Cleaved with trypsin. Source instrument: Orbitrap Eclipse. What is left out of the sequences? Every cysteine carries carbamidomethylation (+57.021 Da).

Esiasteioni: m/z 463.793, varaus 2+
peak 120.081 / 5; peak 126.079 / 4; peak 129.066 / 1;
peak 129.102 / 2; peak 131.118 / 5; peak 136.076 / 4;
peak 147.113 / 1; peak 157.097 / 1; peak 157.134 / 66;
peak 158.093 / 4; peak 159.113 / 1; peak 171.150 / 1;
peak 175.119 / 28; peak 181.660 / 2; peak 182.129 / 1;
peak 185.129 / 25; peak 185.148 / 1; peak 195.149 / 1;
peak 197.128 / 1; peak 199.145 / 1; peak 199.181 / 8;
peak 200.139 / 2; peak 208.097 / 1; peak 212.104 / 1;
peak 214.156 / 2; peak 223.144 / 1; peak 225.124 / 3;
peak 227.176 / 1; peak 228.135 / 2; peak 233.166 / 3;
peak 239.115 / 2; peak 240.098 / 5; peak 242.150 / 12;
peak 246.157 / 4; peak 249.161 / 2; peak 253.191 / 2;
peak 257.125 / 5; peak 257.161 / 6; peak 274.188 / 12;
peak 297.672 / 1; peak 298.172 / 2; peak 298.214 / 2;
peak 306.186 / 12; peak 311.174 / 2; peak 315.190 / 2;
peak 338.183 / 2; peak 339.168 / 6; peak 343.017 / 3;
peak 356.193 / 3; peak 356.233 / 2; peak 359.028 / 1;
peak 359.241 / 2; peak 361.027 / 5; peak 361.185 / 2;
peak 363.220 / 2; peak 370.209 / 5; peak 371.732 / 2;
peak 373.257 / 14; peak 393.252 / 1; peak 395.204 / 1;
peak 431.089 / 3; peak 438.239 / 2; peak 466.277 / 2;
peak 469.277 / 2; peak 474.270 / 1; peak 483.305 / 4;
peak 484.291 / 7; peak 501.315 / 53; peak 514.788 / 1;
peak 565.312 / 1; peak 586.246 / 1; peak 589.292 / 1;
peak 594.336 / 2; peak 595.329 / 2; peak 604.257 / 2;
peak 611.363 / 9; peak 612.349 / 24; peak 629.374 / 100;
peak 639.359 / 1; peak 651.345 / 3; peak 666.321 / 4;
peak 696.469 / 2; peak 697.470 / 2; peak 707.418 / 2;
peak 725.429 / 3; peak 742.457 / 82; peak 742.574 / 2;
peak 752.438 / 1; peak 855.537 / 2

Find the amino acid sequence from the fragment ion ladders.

Neutral precursor mass: 925.571 Da, from m/z 463.793 at charge 2+.

y series (read from the C-terminus; start 19.018, water plus a proton):
y1 175.119: +156.101 = R
y2 274.188: +99.069 = V
y3 373.257: +99.069 = V
y4 501.315: +128.058 = Q
y5 629.374: +128.059 = Q
y6 742.457: +113.083 = L/I
y7 855.537: +113.080 = L/I
Beyond the last y ion, up to the whole peptide (MH+): 71.04 = A

The b series goes from the N-terminus, and its starting value is a proton (1.007):
b2 185.129: +184.122 = possibly A + L/I
b3 298.214: +113.085 = L/I

Sequence matched: ALIQQVVR (theoretical mass 925.571 Da). The ladders do not distinguish L from I.

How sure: very strong, 99%
Matched peaks:
- y1, 175.119
- y2, 274.188
- y3, 373.257
- y4, 501.315
- y5, 629.374
- y5^2, 315.190
- y6, 742.457
- y6^2, 371.732
- y7, 855.537
- b2, 185.129
- b3, 298.214
- y1-NH3, 158.093
- y2-NH3, 257.161
- y3-NH3, 356.233
- y4-H2O, 483.305
- y4-NH3, 484.291
- y5-NH3, 612.349
- y6-NH3, 725.429
- y6-NH3^2, 363.220
- a2, 157.134
- int. VV-CO, 171.150
- int. VV, 199.145
- int. LI-CO, 199.181
- int. QV-CO, 200.139
- int. IQ-CO, 214.156
- int. LI, 227.176
- int. QV, 228.135
- int. IQ, 242.150
- int. QQ, 257.125
- int. QQV, 356.193
- int. IQQ, 370.209
- int. IQQV, 469.277